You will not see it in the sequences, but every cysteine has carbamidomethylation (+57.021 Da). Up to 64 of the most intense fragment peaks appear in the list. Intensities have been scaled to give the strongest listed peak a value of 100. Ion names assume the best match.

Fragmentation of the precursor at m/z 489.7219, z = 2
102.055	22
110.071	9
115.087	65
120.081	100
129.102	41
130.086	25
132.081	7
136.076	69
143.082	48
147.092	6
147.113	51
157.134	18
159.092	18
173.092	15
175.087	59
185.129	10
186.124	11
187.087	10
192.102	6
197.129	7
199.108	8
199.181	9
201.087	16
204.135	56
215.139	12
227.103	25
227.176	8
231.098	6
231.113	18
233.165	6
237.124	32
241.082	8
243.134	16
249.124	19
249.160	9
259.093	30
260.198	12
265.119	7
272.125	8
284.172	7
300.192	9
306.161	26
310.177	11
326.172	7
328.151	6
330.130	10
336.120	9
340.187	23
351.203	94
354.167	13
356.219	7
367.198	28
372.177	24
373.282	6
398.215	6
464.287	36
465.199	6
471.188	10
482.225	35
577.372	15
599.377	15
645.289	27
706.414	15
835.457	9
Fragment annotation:
mz,ion
147.11,y1+
310.18,y2+
367.20,y3+
482.23,y4+
645.29,y5+
129.10,y1-H2O+
130.09,y1-NH3+
465.20,y4-NH3+
306.16,a2+
336.12,internal YDG
120.08,immonium F
136.08,immonium Y
159.09,immonium W
Top hit: FWYDGYK
Match confidence: confident, 99%
PTMs: none; Precursor error: +0.9 ppm; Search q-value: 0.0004; Species: Fusobacterium nucleatum; Observed mass: 977.429 Da
Probably co-isolated: AAEEIIFGK/2 at m/z 489.27, with b2+ 143.08, y2+ 204.14, b3+ 272.13, y3+ 351.20, y4+ 464.29, y5+ 577.37, y6+ 706.41, y7+ 835.46

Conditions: Source species: Fusobacterium nucleatum subsp. nucleatum ATCC 23726. Sample details: strain: ATCC 23726; material: cells; genome: NZ_CP028109.1. Proteins were cut into peptides with trypsin. Data were collected with HCD fragmentation on Orbitrap Fusion.